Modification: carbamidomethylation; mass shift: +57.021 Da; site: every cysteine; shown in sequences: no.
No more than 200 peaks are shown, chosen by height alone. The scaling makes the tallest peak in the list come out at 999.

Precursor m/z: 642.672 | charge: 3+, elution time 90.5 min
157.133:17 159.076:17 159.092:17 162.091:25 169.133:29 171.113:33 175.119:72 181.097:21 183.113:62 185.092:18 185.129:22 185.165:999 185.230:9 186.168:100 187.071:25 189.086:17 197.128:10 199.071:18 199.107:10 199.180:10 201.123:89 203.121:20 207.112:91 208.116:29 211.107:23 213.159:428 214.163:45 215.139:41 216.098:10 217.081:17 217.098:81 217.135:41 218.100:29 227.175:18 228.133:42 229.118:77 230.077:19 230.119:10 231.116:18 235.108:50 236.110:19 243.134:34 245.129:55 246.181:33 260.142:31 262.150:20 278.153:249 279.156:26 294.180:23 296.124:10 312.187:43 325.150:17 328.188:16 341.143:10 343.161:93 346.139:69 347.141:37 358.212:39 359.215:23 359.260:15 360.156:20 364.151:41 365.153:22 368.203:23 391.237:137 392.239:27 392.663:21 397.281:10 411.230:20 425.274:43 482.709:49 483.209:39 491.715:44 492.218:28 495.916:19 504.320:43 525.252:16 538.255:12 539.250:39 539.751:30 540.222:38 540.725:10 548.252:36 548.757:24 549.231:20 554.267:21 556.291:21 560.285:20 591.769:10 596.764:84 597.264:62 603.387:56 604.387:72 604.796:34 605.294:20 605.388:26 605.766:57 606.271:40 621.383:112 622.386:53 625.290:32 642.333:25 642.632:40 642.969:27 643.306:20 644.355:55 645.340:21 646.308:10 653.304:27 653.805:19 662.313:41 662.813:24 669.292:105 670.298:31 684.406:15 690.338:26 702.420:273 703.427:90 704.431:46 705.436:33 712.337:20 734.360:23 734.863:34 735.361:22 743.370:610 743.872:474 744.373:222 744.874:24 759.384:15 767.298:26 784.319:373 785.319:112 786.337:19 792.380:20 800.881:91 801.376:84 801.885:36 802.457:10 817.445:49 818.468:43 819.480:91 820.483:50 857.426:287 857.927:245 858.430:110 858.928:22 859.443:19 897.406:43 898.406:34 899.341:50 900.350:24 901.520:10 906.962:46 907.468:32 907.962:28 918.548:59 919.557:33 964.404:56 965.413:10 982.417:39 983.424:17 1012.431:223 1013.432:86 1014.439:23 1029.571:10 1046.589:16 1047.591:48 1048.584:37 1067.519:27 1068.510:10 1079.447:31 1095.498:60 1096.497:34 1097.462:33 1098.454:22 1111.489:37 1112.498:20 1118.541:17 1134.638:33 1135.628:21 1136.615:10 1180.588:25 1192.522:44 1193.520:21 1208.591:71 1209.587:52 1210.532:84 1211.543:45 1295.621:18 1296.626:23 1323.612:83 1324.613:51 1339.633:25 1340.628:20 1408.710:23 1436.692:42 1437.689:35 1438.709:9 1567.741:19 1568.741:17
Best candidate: LVIDPNRGEDDPTLLMK (prob. 0.99)
Mods: none; Elemental formula: C83H140N22O28S; Calculated monoisotopic mass: 1924.9928 Da; Bonds covered: 10 of 16; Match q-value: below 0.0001
Interpreted peaks: 159.076 int(GE-CO), 171.113 int(PT-CO), 181.097 int(PT-H2O), 185.165 a(2), 186.168 a(2) isotope, 187.071 int(GE), 197.128 int(TL-H2O), 199.107 int(PT), 199.180 int(LL-CO), 201.123 int(ID-CO), 213.159 b(2), 214.163 b(2) isotope, 215.139 int(TL), 227.175 int(LL), 229.118 int(ID), 230.119 int(ID) isotope, 260.142 y(2)-H2O, 278.153 y(2), 279.156 y(2) isotope, 294.180 y(5)-H2O 2+, 328.188 int(VID), 368.203 int(PNR), 391.237 y(3), 392.239 y(3) isotope, 425.274 int(PTLL), 504.320 y(4), 554.267 int(PNRGE), 669.292 int(PNRGED), 670.298 int(PNRGED) isotope, 684.406 y(6)-H2O, 702.420 y(6), 703.427 y(6) isotope, 704.431 y(6) 2nd isotope, 705.436 y(6) 3rd isotope, 734.360 y(13)-H2O 2+, 734.863 y(13)-NH3 2+, 735.361 y(13)-NH3 2+ isotope, 743.370 y(13) 2+, 743.872 y(13) 2+ isotope, 744.373 y(13) 2+ 2nd isotope, 744.874 y(13) 2+ 3rd isotope, 759.384 b(14)-H2O 2+, 800.881 y(14) 2+, 801.376 y(14) 2+ isotope, 801.885 y(14) 2+ 2nd isotope, 817.445 y(7), 857.426 y(15) 2+, 857.927 y(15) 2+ isotope, 858.430 y(15) 2+ 2nd isotope, 858.928 y(15) 2+ 3rd isotope, 906.962 y(16) 2+, 907.468 y(16) 2+ isotope, 907.962 y(16) 2+ 2nd isotope, 1118.541 y(10)

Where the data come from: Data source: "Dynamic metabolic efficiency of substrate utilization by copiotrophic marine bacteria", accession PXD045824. Organisms in this study: Alteromonas macleodii and Ruegeria pomeroyi DSS-3. Sample conditions: strain: DSS-3; material: cells; medium: acetate. Cleaved with trypsin. MS instrument: Orbitrap Fusion.